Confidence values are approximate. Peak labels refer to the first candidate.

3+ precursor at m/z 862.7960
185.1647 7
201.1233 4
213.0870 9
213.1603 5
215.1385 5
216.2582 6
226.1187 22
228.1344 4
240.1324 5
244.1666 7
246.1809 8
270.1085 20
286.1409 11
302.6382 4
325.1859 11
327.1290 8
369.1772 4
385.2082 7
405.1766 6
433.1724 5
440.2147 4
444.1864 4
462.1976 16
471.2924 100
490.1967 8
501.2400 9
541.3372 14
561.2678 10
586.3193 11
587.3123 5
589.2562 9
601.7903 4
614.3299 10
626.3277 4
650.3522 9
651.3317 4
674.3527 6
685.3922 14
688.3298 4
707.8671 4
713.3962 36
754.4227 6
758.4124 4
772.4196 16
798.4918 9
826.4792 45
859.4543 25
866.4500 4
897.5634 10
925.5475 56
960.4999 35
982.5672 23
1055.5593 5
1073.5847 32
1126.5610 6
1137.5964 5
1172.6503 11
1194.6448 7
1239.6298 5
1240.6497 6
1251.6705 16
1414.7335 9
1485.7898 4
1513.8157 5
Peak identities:
mz,ion
246.18,y2
471.29,y4
586.32,y5
685.39,y6
772.42,y7
859.45,y8
960.50,y9
1073.58,y10
1172.65,y11
501.24,b4
614.33,b5
713.40,b6
826.48,b7
925.55,b8
982.57,b9
1194.64,b11
1251.67,b12
1414.73,b13
707.87,b13^2+
185.16,int. LV-CO
213.09,int. PD
213.16,int. LV
215.14,int. LT
226.12,int. PQ
228.13,int. QV
270.11,int. GPD
325.19,int. PQV
327.13,int. GPDG
369.18,int. VGPD
433.17,int. PDGY
440.21,int. VDPQ
Candidate: TRQDLVIVGPDGYVLTSSVDPQVK
Confidence: 0.99
Next best: -
Formula: C114H188N30O38; Precursor mass error: -1.5 ppm; Share of listed intensity explained: 73%; Cleavages seen: 17 of 23; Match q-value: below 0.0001; From protein: Ankyrin (A0A068Y9K1); Location: 1131-1154; Taxon: Echinococcus multilocularis; Measured neutral mass: 2585.366 Da

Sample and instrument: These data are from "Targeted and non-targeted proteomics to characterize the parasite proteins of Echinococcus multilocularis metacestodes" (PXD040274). Species: Echinococcus multilocularis. Experimental condition: material: metacestode vesicle tissue; method: nanoLC C18, Q Exactive, data-dependent label-free. The digest was prepared with trypsin. Fragment ions were generated by HCD.